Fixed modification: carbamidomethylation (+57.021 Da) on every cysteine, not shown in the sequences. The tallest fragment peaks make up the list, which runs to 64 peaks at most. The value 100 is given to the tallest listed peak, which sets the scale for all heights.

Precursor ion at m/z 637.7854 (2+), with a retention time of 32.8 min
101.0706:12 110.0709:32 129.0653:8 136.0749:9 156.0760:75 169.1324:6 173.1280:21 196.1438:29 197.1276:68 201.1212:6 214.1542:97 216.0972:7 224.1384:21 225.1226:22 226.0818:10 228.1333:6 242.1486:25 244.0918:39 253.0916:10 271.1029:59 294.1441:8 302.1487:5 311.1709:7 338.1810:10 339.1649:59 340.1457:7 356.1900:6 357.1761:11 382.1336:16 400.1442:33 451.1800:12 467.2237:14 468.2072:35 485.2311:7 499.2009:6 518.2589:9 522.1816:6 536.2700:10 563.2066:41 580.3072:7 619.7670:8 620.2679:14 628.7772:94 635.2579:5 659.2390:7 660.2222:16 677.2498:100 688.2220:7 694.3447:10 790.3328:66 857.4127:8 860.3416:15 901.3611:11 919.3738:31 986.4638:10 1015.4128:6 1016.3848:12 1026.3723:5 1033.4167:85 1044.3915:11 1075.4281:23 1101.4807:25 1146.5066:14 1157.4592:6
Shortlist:
#1 QLNEINYEDH, secure, 99%
Modifications: none
Calculated mass: 1273.5575 Da
Explained intensity: 79%
Backbone bonds with an ion: 9 of 9
From protein: Complement factor B (CFB, P00751)
Location: 338-347
Organism: Homo sapiens
Order taken from the database: none
Ion assignments: y5 677.2498; a2 214.1542; prec-H2O(2+) 628.7772; y8 1033.4167; y1 156.0760; y6 790.3328; y2 271.1029; b3-NH3 339.1649; y4 563.2066; internal NE 244.0918; b4-NH3 468.2072; y3 400.1442; imm H 110.0709; y7 919.3738; b2 242.1486; b9-H2O 1101.4807; b2-NH3 225.1226; b2-H2O 224.1384; y5-NH3 660.2222; y3-H2O 382.1336; b4-H2O 467.2237; y9 1146.5066; a1 101.0706; y8-NH3 1016.3848; internal LNE 357.1761; y7-H2O 901.3611; b3-H2O 338.1810; internal NE-H2O 226.0818; b6-H2O 694.3447; y2-H2O 253.0916; imm Y 136.0749; b7-H2O 857.4127; b4 485.2311; b5-H2O 580.3072; y5-H2O 659.2390; internal NE-CO 216.0972; internal NYED 522.1816; y8-H2O 1015.4128; internal LN 228.1333; b3 356.1900

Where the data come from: The sample originates from Homo sapiens. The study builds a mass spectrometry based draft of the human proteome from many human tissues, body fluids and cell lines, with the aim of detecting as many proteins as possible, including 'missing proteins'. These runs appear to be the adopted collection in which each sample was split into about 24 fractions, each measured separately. Method used for fragmentation: HCD.